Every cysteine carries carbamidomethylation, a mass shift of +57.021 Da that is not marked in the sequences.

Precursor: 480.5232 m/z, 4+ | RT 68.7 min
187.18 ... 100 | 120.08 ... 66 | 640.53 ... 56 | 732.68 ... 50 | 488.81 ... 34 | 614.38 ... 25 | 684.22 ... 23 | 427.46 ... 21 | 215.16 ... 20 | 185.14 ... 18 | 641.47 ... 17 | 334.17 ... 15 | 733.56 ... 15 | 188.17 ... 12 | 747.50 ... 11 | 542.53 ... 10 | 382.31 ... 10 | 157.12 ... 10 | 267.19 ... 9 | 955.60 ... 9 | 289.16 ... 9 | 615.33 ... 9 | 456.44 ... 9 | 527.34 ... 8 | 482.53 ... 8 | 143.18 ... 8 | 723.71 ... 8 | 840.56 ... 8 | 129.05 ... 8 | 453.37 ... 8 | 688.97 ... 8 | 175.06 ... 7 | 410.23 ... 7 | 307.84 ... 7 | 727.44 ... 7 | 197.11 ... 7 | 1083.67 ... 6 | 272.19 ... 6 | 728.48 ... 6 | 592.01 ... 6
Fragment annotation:
157.12: y1-18
175.06: y1
187.18: a2
197.11: b2-18
215.16: b2
307.84: y5^2
427.46: y11^3
456.44: b5
488.81: y13^3
527.34: y4
542.53: y9^2
592.01: y10^2
614.38: y5
615.33: y5 M+1
640.53: y11^2 or b7
684.22: y12^2
723.71: y13-18^2
727.44: y6
732.68: y13^2
840.56: y7
955.60: y8
1083.67: y9
Candidate peptides:
1. TIAGLPSPVKDLLSSHQR [99%]
Modifications: none; Calculated monoisotopic mass: 1918.0636 Da; Error: +0.0 ppm; Intensity explained: 65%; Cleavages seen: 12 of 17; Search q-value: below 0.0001; Protein: ATP-dependent metallopeptidase HflB subfamily protein (TGME49_202630, S8F993); Position in protein: 885-902; Taxon: Toxoplasma gondii

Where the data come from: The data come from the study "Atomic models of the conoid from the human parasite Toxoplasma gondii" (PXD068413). Sampled organism(s): Toxoplasma gondii. Protein cleavage by trypsin. Instrument of acquisition: Orbitrap Eclipse. The fragment scans are low resolution (about ±0.5 m/z).